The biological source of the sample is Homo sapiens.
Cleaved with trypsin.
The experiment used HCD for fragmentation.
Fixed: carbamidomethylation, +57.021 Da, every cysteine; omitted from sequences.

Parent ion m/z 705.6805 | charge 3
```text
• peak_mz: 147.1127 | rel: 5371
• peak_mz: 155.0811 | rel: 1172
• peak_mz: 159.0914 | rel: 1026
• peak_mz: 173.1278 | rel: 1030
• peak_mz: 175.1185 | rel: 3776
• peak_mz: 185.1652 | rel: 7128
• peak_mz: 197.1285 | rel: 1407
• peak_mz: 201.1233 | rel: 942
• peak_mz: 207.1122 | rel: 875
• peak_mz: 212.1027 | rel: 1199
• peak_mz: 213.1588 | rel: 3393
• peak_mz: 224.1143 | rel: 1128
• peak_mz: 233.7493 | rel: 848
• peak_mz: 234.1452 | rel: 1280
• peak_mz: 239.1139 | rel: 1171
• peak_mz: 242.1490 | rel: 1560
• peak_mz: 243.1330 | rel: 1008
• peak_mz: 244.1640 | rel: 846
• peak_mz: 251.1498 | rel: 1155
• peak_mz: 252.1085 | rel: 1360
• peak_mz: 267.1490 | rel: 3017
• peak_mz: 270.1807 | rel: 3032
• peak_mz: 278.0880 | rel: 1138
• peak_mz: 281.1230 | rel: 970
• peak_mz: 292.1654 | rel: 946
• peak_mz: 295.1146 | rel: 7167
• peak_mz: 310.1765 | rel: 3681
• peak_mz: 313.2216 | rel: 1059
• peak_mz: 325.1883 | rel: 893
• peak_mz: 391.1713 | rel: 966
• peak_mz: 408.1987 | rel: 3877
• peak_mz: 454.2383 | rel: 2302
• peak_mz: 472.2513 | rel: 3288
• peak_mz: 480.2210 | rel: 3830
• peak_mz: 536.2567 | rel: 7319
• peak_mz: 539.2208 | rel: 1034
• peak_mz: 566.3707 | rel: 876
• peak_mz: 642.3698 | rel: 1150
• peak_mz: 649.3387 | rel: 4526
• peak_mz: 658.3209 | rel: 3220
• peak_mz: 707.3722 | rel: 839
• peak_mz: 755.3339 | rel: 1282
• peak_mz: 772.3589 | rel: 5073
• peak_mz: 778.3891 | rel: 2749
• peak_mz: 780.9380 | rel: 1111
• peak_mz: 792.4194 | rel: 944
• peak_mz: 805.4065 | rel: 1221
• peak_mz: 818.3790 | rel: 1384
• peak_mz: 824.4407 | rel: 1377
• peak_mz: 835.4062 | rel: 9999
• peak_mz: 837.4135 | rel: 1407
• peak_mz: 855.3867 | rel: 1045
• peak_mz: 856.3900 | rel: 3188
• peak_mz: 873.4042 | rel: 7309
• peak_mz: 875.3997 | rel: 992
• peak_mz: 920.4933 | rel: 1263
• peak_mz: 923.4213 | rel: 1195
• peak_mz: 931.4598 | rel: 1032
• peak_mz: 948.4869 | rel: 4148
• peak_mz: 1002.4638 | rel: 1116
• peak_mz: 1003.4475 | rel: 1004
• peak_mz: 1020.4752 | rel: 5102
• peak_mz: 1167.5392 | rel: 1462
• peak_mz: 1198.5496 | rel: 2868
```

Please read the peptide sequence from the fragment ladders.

Neutral mass 2114.020 Da (precursor m/z 705.6805, 3+).

y series, reading in from the C-terminus, initial value water plus a proton (19.018):
y1 147.1127: +128.0949 = K
y2 234.1452: +87.0325 = S
y4 472.2513: +238.1061 = a gap that may be H + T (this step gives no order)
y? 658.3209: +186.0696 = a gap that may be W, or A + D, or E + G (this step gives no order)
y? 772.3589: +114.0380 = N
y? 873.4042: +101.0453 = T
y? 1020.4752: +147.0710 = F
y? 1167.5392: +147.0640 = F
The whole peptide (MH+) lies 947.49 above the last y ion, matching a stretch that the mass alone does not identify

b series, read from the N-terminus, starting from a proton (1.007):
b2 295.1146: +294.1073 = a gap that may be F + M(+15.99), or M + Y (this step gives no order)
b3 408.1987: +113.0841 = L/I
b4 536.2567: +128.0580 = Q
b5 649.3387: +113.0820 = L/I
b6 778.3891: +129.0504 = E
b7 835.4062: +57.0171 = G
b8 948.4869: +113.0807 = L/I

These singly charged ions give only part of the sequence: <294.1073>LQLEGLFFTN<186.0696><238.1061>SK. Leu and Ile weigh the same, so both are written L.

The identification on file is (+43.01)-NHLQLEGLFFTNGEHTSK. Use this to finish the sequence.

294.1073: (+43.01)-NH, 294.108 by calculation
186.0696: GE, 186.064 by calculation
238.1061: HT, 238.107 by calculation
Calculated mass 2114.018 Da; observed 2114.020 Da.

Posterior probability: 99%
Peak annotations: 147.1127 y1 +K | 234.1452 y2 +S | 472.2513 y4 +HT | 658.3209 y6 +GE | 772.3589 y7 +N | 873.4042 y8 +T | 1020.4752 y9 +F | 1167.5392 y10 +F | 295.1146 b2 +(+43.01)-NH | 408.1987 b3 +L | 536.2567 b4 +Q | 649.3387 b5 +L | 778.3891 b6 +E | 835.4062 b7 +G | 948.4869 b8 +L | 454.2383 y4-H2O | 755.3339 y7-NH3 | 855.3867 y8-H2O | 1002.4638 y9-H2O | 1003.4475 y9-NH3 | 278.0880 b2-NH3 | 391.1713 b3-NH3 | 818.3790 b7-NH3 | 931.4598 b8-NH3 | 920.4933 a8 | 239.1139 int HT | 242.1490 int LQ | 243.1330 int LE | 251.1498 int HL